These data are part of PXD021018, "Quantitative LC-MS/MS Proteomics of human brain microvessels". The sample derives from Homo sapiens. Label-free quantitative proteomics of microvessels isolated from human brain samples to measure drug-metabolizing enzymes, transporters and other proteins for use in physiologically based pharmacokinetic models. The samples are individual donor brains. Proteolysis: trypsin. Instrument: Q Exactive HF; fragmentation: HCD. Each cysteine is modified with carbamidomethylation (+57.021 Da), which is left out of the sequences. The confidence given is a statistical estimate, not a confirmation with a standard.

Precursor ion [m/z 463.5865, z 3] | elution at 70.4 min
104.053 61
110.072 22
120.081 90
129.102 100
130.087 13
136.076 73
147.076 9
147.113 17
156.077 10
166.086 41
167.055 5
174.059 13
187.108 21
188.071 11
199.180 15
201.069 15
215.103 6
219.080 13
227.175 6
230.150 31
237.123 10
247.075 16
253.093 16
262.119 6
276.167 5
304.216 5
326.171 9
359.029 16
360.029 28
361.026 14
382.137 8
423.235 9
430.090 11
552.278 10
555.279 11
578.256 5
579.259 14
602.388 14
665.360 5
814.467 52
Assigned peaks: immonium M 104.053, y1-H2O 129.102, y1-NH3 130.087, y1 147.113, a2 219.080, b2 247.075, int. PDL 326.171, int. PDLSAA 555.279, y6 602.388, y8 814.467
Call: MDVTKPDLSAALK
Estimated probability: 0.85
Mods: none | Mass error: -0.3 ppm | Share of listed intensity explained: 37% | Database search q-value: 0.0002 | Protein: Neurofilament light polypeptide (NEFL, P07196) | Residues: 247-259 | Specificity: one end was not made by the enzyme